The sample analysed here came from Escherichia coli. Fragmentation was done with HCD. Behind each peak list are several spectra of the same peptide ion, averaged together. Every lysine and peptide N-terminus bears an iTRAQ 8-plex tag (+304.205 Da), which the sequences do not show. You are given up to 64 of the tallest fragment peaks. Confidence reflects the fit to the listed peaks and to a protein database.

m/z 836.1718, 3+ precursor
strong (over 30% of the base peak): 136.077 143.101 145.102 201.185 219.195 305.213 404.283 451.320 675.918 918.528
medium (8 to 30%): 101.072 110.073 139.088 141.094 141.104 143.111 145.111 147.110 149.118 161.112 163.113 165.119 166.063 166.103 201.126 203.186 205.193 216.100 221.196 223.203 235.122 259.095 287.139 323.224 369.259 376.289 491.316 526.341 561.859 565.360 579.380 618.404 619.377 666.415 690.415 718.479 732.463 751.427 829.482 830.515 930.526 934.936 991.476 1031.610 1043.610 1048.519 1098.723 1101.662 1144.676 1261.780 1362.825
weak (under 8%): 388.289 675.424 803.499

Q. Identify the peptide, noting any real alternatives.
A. VSQALDILTYTNKK (85%) or KVSQALDILTYTNK (15%)
More than one sequence is compatible with the scan.

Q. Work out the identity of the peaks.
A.
451.320	y1
1098.723	y4
1261.780	y5
1362.825	y6
404.283	b1
491.316	b2
619.377	b3
690.415	b4
803.499	b5
918.528	b6
1031.610	b7
1043.610	y13-17^2
376.289	a1
287.139	internal SQA
101.072	imm Q
136.077	imm Y
305.213	intact tag

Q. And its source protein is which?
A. Large ribosomal subunit protein uL22 (rplV, P61175), residues 29 to 42.

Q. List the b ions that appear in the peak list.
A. b1, b2, b3, b4, b5, b6 and b7.

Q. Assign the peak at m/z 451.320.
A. That's y1 at m/z 451.320, in other words the last residue (K), charge 1+.

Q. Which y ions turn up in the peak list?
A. y1, y4, y5 and y6.